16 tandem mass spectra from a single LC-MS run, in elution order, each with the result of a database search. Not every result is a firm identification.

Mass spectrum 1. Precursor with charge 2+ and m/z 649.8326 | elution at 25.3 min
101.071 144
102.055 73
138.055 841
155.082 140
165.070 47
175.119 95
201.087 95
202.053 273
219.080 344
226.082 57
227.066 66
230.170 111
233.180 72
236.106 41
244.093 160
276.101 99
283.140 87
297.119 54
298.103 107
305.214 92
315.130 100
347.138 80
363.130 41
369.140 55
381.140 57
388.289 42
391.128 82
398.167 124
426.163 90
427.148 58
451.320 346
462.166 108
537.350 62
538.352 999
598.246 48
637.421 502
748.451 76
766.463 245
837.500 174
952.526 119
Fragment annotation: 451.320 y1; 538.352 y2; 637.421 y3; 766.463 y4; 837.500 y5; 952.526 y6; 219.080 b2; 347.138 b3; 462.166 b4; 748.451 y4-H2O; 155.082 b2-CH4SO; 283.140 b3-CH4SO; 398.167 b4-CH4SO; 598.246 b6-CH4SO; 201.087 internal AE; 244.093 internal QD; 276.101 internal M[Oxidation]Q; 315.130 internal QDA; 391.128 internal M[Oxidation]QD; 101.071 Q immonium; 102.055 E immonium; 305.214 whole tag
Interpretation: AM[Oxidation]QDAEVSK[TMTpro] [firm]
Explained intensity: 66%
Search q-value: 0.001
Precursor neutral mass: 1297.651 Da

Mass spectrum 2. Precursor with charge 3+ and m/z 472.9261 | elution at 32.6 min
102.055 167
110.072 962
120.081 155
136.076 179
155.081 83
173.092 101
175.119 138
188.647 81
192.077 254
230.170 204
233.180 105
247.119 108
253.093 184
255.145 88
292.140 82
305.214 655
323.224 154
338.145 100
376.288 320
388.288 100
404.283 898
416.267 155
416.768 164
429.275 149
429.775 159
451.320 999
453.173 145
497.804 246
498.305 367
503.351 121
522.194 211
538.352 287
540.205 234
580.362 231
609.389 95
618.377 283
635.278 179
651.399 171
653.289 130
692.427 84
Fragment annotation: 451.320 y1; 580.362 y2; 651.399 y3; 338.145 b3; 453.173 b4; 540.205 b5; 653.289 b6; 522.194 b5-H2O; 635.278 b6-H2O; 173.092 a2; 102.055 E immonium; 110.072 H immonium; 305.214 whole tag
Interpretation: AEHDSILAEK[TMTpro] [firm]
Explained intensity: 45%
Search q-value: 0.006
Precursor neutral mass: 1415.756 Da

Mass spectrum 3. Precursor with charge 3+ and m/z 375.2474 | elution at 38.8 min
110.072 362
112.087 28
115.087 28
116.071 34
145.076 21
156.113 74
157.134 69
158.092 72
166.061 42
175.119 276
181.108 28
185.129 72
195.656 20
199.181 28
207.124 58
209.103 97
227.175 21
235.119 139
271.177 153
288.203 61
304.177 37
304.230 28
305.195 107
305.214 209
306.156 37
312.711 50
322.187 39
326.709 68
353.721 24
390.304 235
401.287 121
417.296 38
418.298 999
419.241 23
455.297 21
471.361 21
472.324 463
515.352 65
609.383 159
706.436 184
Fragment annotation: 175.119 y1; 288.203 y2; 401.287 y3; 472.324 y4; 609.383 y5; 305.195 y5 2+; 706.436 y6; 353.721 y6 2+; 418.298 b1; 515.352 b2; 326.709 b3 2+; 158.092 y1-NH3; 271.177 y2-NH3; 455.297 y4-NH3; 390.304 a1; 157.134 internal AI-CO; 181.108 internal HA-CO; 185.129 internal AI; 199.181 internal IL-CO; 207.124 internal PH-CO; 209.103 internal HA; 227.175 internal IL; 235.119 internal PH; 306.156 internal PHA; 322.187 internal HAI; 419.241 internal PHAI; 110.072 H immonium; 112.087 R-NH3 immonium; 305.214 whole tag
Interpretation: [TMTpro]-LPHAILR [firm]
Explained intensity: 92%
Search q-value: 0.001
Precursor neutral mass: 1122.720 Da

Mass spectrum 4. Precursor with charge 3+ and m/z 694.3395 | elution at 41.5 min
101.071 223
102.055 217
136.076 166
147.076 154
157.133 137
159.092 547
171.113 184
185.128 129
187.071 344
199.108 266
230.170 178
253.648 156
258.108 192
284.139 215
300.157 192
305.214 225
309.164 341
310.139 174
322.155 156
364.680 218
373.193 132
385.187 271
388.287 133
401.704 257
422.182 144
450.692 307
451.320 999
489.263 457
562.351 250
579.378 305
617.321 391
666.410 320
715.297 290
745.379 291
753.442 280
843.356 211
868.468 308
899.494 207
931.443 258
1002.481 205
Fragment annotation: 451.320 y1; 579.378 y2; 666.410 y3; 753.442 y4; 868.468 y5; 715.297 b3; 843.356 b4; 562.351 y2-NH3; 489.263 b2-H3PO4; 617.321 b3-H3PO4; 745.379 b4-H3PO4; 931.443 b6-H3PO4; 1002.481 b7-H3PO4; 157.133 internal AL-CO; 185.128 internal AL; 187.071 internal GE; 258.108 internal GEA; 300.157 internal ALD; 101.071 Q immonium; 102.055 E immonium; 305.214 whole tag
Interpretation: [TMTpro]-S[Phospho]DQQGEALDSSQK[TMTpro] [firm]
Explained intensity: 60%
Precursor neutral mass: 2079.997 Da

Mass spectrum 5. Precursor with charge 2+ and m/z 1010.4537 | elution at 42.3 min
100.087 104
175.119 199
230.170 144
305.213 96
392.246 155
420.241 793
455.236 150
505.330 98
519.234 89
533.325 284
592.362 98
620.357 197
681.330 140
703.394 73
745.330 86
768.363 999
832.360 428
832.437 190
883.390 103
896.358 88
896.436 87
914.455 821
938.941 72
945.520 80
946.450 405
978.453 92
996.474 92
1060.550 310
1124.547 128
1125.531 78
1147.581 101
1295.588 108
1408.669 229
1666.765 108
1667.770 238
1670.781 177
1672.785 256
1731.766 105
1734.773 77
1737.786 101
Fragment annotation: 175.119 y1; 896.358 y7; 420.241 b1; 533.325 b2; 620.357 b3; 896.436 b5; 1124.547 b7; 703.394 b4-CH4SO; 832.437 b5-CH4SO; 945.520 b6-CH4SO; 1060.550 b7-CH4SO; 1147.581 b8-CH4SO; 392.246 a1; 505.330 a2; 592.362 a3; 978.453 prec-CH4SO 2+; 305.213 whole tag
Interpretation: [TMTpro]-DISM[Oxidation]EIDSPENM[Dioxidation]MR [speculative] / [TMTpro]-DISM[Oxidation]EIDSPENMM[Dioxidation]R [speculative]
Precursor neutral mass: 2018.893 Da

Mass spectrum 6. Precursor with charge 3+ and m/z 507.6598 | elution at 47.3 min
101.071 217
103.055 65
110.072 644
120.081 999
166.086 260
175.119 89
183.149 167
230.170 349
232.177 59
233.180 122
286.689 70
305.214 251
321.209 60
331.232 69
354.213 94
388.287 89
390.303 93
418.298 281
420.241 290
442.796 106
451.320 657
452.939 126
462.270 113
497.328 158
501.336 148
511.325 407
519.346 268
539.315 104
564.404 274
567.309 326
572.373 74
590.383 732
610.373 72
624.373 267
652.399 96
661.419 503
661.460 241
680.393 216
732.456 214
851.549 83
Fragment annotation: 451.320 y1; 564.404 y2; 661.460 y3; 331.232 y3 2+; 418.298 b1; 519.346 b2; 590.383 b3; 661.419 b4; 732.456 b5; 501.336 b2-H2O; 572.373 b3-H2O; 390.303 a1; 101.071 Q immonium; 305.214 whole tag
Interpretation: [TMTpro]-LTAAAQPLK[TMTpro] [firm]
Explained intensity: 43%
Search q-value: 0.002
Precursor neutral mass: 1519.958 Da

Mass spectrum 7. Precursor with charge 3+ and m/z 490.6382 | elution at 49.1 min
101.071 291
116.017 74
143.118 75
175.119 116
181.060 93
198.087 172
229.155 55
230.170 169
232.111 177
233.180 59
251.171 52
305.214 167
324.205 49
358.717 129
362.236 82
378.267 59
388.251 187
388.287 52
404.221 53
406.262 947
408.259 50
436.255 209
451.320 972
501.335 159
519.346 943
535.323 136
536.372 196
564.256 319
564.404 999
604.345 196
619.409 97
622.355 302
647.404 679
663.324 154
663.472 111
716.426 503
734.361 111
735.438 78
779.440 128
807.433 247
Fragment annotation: 451.320 y1; 564.404 y2; 663.472 y3; 406.262 b1; 519.346 b2; 647.404 b3; 807.433 b4; 501.335 b2-H2O; 378.267 a1; 619.409 a3; 779.440 a4; 101.071 Q immonium; 305.214 whole tag
Interpretation: [TMTpro]-TLQC[Carbamidomethyl]VLK[TMTpro] [firm]
Explained intensity: 60%
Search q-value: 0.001
Precursor neutral mass: 1468.893 Da

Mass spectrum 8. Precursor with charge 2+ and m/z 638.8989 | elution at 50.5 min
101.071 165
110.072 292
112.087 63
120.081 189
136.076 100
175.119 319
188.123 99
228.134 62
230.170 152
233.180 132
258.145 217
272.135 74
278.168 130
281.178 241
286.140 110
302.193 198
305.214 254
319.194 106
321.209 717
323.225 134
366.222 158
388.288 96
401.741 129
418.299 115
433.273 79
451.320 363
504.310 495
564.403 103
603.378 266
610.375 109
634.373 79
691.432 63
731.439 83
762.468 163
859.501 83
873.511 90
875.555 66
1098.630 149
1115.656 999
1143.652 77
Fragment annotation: 175.119 y1; 859.501 y8; 418.299 b1; 691.432 b4; 762.468 b5; 875.555 b6; 272.135 y2-NH3; 112.087 R-NH3 immonium; 305.214 whole tag
Interpretation: [TMTpro]-LSSVALINR [fair]
Precursor neutral mass: 1275.783 Da

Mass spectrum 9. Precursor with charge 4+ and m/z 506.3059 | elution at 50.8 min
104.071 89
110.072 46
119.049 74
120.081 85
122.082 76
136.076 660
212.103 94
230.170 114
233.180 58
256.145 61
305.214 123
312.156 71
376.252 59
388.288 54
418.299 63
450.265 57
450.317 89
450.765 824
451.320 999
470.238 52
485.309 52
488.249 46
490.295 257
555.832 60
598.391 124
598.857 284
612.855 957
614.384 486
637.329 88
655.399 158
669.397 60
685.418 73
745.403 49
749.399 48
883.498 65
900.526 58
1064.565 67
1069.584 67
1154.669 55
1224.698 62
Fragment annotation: 451.320 y1; 614.384 y2; 685.418 y3; 418.299 b1; 900.526 b5; 450.765 b5 2+; 555.832 b7 2+; 1224.698 b8; 612.855 b8 2+; 669.397 b9 2+; 883.498 b5-NH3; 212.103 internal PN; 136.076 Y immonium; 305.214 whole tag
Interpretation: [TMTpro]-LNRPDLPNLAYK[TMTpro] [firm]
Explained intensity: 67%
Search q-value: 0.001
Precursor neutral mass: 2021.194 Da

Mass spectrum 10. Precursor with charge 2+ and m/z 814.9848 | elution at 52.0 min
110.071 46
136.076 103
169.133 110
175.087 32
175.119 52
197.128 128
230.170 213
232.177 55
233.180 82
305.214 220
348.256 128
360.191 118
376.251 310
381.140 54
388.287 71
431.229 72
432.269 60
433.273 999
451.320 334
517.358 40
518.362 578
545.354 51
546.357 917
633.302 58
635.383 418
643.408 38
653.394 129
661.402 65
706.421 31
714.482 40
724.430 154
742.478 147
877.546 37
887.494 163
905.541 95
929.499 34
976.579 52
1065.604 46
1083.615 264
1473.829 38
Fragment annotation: 451.320 y1; 653.394 y2; 724.430 y3; 887.494 y4; 1083.615 y6; 376.251 b1; 433.273 b2; 546.357 b3; 643.408 b4; 742.478 b5; 905.541 b6; 976.579 b7; 635.383 y2-H2O; 706.421 y3-H2O; 348.256 a1; 518.362 a3; 714.482 a5; 877.546 a6; 169.133 internal PV-CO; 197.128 internal PV; 360.191 internal PVY; 431.229 internal PVYA; 633.302 internal PVYAW[Oxidation]; 136.076 Y immonium; 305.214 whole tag
Interpretation: [TMTpro]-AGIPVYAW[Oxidation]K[TMTpro] [good]
Explained intensity: 86%
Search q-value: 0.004
Precursor neutral mass: 1627.955 Da

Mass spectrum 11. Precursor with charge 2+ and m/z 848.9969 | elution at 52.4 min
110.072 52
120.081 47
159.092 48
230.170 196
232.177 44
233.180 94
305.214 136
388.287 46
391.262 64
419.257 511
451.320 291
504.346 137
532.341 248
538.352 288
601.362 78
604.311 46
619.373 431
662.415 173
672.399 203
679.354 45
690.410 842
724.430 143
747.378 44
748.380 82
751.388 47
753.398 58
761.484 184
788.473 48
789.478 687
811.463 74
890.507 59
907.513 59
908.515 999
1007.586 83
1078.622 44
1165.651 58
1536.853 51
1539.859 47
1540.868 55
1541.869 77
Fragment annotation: 451.320 y1; 538.352 y2; 724.430 y3; 811.463 y4; 908.515 y5; 1007.586 y6; 1078.622 y7; 1165.651 y8; 419.257 b1; 532.341 b2; 619.373 b3; 690.410 b4; 789.478 b5; 890.507 y5-H2O; 601.362 b3-H2O; 672.399 b4-H2O; 391.262 a1; 504.346 a2; 662.415 a4; 761.484 a5; 159.092 W immonium; 305.214 whole tag
Interpretation: [TMTpro]-NISAVPSWSK[TMTpro] [firm]
Explained intensity: 84%
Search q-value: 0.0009
Precursor neutral mass: 1695.979 Da

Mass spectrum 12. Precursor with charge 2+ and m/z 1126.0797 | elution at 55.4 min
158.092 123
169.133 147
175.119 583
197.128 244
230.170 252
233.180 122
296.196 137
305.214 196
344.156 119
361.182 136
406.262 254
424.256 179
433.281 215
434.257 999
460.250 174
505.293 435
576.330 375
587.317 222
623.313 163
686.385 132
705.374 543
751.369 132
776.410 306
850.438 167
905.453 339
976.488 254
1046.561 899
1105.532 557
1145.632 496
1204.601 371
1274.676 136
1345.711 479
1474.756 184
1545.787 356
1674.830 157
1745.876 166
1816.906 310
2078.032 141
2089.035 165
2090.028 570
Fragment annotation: 175.119 y1; 361.182 y3; 460.250 y4; 623.313 y5; 751.369 y6; 850.438 y7; 1046.561 y9; 1145.632 y10; 1274.676 y11; 1345.711 y12; 1474.756 y13; 1545.787 y14; 1674.830 y15; 1745.876 y16; 1816.906 y17; 434.257 b1; 505.293 b2; 576.330 b3; 705.374 b4; 776.410 b5; 905.453 b6; 976.488 b7; 1105.532 b8; 1204.601 b9; 158.092 y1-NH3; 344.156 y3-NH3; 406.262 a1; 169.133 internal VP-CO; 197.128 internal VP; 296.196 internal VPV; 424.256 internal PVVQ; 587.317 internal PVVQY; 686.385 internal PVVQYV; 305.214 whole tag
Interpretation: [TMTpro]-EAAEAEAEVPVVQYVGER picked at isotope +1 [firm]
Explained intensity: 88%
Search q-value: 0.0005
Precursor neutral mass: 2250.145 Da (M+1 peak)

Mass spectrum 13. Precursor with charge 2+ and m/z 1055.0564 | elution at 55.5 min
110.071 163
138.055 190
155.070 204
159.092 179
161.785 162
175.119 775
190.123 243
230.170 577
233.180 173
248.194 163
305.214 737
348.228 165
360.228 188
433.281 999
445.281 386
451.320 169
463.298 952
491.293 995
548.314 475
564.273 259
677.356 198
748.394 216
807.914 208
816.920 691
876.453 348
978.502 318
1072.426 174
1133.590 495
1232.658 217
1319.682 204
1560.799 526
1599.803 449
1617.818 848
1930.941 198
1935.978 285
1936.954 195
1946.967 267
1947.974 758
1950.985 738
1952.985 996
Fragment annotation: 175.119 y1; 564.273 y5; 677.356 y6; 748.394 y7; 1133.590 y11; 1319.682 y13; 1560.799 y16; 1617.818 y17; 491.293 b1; 548.314 b2; 876.453 b6; 1232.658 b10; 1599.803 y17-H2O; 463.298 a1; 159.092 W immonium; 305.214 whole tag
Interpretation: [TMTpro]-WGPGSSVGSLQALSSSQR picked at isotope +1 [firm]
Explained intensity: 48%
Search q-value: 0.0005
Precursor neutral mass: 2108.098 Da (M+1 peak)

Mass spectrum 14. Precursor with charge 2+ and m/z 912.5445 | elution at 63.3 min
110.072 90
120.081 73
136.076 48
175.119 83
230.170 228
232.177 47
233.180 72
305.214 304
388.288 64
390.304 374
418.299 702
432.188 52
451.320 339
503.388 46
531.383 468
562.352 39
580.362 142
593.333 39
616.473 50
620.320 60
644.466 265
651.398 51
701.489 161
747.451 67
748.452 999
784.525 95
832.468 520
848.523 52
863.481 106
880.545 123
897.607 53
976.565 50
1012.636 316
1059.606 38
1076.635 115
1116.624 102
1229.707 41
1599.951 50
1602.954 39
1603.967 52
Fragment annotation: 451.320 y1; 580.362 y2; 651.398 y3; 748.452 y4; 863.481 y5; 976.565 y6; 418.299 b1; 531.383 b2; 644.466 b3; 701.489 b4; 848.523 b5; 1076.635 b7; 562.352 y2-H2O; 1059.606 y7-CH4SO; 1116.624 y8-CH4SO; 1229.707 y9-CH4SO; 784.525 b5-CH4SO; 897.607 b6-CH4SO; 1012.636 b7-CH4SO; 390.304 a1; 503.388 a2; 616.473 a3; 880.545 prec-CH4SO 2+; 305.214 whole tag
Interpretation: [TMTpro]-ILLGM[Oxidation]LDPAEK[TMTpro] [firm]
Explained intensity: 76%
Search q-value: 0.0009
Precursor neutral mass: 1823.074 Da

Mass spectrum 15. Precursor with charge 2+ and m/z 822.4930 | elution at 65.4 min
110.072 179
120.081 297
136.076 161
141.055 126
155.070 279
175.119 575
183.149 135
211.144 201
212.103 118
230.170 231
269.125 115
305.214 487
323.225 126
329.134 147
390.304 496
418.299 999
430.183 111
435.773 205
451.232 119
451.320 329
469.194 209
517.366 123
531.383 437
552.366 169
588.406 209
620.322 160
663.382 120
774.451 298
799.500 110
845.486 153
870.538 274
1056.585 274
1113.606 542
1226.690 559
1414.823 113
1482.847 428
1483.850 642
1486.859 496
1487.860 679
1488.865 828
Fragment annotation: 175.119 y1; 451.232 y3; 774.451 y6; 845.486 y7; 1056.585 y9; 1113.606 y10; 1226.690 y11; 418.299 b1; 531.383 b2; 588.406 b3; 799.500 b5; 870.538 b6; 390.304 a1; 183.149 internal PL-CO; 211.144 internal PL; 212.103 internal PN; 269.125 internal GPN; 120.081 F immonium; 305.214 whole tag
Interpretation: [TMTpro]-LIGPNAPLIFER [firm]
Explained intensity: 52%
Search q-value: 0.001
Precursor neutral mass: 1642.971 Da

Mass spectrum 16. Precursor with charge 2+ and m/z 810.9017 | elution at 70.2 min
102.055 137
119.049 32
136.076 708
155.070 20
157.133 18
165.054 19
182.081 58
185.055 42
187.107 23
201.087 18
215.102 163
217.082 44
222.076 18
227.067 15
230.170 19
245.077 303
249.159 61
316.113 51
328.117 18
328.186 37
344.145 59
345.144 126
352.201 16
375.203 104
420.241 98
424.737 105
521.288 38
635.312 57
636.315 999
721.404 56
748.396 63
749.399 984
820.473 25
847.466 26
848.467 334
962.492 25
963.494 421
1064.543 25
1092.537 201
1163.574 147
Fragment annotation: 182.081 y1; 345.144 y2; 420.241 b1; 521.288 b2; 636.315 b3; 749.399 b4; 848.467 b5; 963.494 b6; 1092.537 b7; 1163.574 b8; 721.404 a4; 820.473 a5; 1064.543 a7; 187.107 internal VD-CO; 201.087 internal EA; 215.102 internal VD; 217.082 internal TD; 227.067 internal DE-H2O; 245.077 internal DE; 316.113 internal DEA; 328.186 internal DIV; 344.145 internal VDE; 102.055 E immonium; 136.076 Y immonium
Interpretation: [TMTpro]-DTDIVDEAIYY [firm]
Explained intensity: 89%
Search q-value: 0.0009
Precursor neutral mass: 1619.789 Da

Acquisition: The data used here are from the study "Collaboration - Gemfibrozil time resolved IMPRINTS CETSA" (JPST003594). Taxonomy: Homo sapiens. Time-resolved IMPRINTS-CETSA (thermal shift proteomics) study of PC3 prostate cancer cells treated with 1 mM gemfibrozil, to find proteins whose thermal stability changes over time after treatment. DMSO control and four treatment times (30 min, 2 h, 6 h, 12 h) in three biological replicates were TMT16-multiplexed per heating temperature and fractionated before LC-MS. The sample: strain: PC3; fraction: 17. Protein cleavage by trypsin. Recorded with HCD fragmentation (instrument: Q Exactive).